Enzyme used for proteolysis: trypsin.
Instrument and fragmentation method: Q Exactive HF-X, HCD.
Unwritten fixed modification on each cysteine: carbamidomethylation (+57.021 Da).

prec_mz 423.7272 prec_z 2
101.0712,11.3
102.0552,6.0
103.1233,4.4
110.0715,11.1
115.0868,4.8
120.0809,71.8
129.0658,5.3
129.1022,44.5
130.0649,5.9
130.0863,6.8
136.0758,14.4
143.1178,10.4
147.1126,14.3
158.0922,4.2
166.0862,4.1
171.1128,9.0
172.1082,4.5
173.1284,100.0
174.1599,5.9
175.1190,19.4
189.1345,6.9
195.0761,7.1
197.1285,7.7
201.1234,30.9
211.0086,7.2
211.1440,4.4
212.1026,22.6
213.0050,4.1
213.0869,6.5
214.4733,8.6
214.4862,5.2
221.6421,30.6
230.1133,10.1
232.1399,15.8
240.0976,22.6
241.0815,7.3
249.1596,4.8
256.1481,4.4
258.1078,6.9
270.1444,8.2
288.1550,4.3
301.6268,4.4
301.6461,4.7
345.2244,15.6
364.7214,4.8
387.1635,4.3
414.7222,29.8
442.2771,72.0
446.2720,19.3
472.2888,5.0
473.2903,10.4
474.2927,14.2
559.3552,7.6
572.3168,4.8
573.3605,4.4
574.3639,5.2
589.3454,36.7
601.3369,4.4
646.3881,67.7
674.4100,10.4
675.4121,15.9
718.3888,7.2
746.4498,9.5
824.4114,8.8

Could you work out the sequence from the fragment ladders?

Converting the precursor at m/z 423.7272 (2+) to neutral mass gives 845.440 Da.

Take water plus a proton (19.018) as the start and read the y series from the C-terminus:
y1 175.1190: +156.1012 = R
y2 232.1399: +57.0209 = G
y3 345.2244: +113.0845 = L/I
y4 442.2771: +97.0527 = P
y5 589.3454: +147.0683 = F
y6 718.3888: +129.0434 = E
From the last y ion to the whole peptide (MH+): 128.06 = Q

Peptide matched to the spectrum: QEFPLGR, computed mass 845.440 Da. Note that the steps do not separate L from I.

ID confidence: 99%
Fragment assignments:
175.12  y1
232.14  y2
345.22  y3
442.28  y4
221.64  y4++
589.35  y5
718.39  y6
258.11  b2
158.09  y1-NH3
572.32  y5-NH3
240.10  b2-H2O
241.08  b2-NH3
387.16  b3-H2O
101.07  a1
230.11  a2
414.72  precursor-H2O++
102.06  imm(E)
120.08  imm(F)